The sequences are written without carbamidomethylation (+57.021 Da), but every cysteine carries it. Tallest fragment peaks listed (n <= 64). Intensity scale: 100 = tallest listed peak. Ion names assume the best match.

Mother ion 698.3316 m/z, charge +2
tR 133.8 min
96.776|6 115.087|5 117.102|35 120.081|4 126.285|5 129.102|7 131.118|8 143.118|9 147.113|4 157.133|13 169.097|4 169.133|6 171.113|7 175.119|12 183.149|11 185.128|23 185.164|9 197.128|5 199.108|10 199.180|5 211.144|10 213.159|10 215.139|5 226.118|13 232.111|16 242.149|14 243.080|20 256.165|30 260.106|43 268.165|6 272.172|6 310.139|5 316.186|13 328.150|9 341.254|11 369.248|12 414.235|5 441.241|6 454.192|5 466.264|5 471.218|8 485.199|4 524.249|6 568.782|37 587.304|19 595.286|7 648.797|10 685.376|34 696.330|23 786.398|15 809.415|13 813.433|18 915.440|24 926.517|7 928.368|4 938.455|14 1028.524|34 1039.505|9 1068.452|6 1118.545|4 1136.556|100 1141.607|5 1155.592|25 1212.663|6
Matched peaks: y1 +R 175.119; y4 +FSD 524.249; y5 +A 595.286; y6 +T 696.330; y7 +I 809.415; y8 +E 938.455; y9 +T 1039.505; y10 +P 1136.556; y10^2+ 568.782; y11^2+ +C 648.797; b2 +VC 260.106; y10-H2O 1118.545; a2 232.111; internal PTE-H2O 310.139; internal PTE 328.150; imm. F 120.081
Peptide call: VCPTEITAFSDR
Assignment confidence: 0.99
Next best: none in contention
Mods: only the fixed ones
Calculated monoisotopic mass: 1394.6500 Da
Precursor error: -1.0 ppm
Explained intensity: 36%
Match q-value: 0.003
Cleavage: one end was not made by the enzyme

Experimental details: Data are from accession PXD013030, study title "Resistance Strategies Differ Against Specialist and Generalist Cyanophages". Conditions of this sample: organism: Synechococcus; treatment: cyanophage infection. Digest: trypsin. Run on Q Exactive, fragmented with HCD.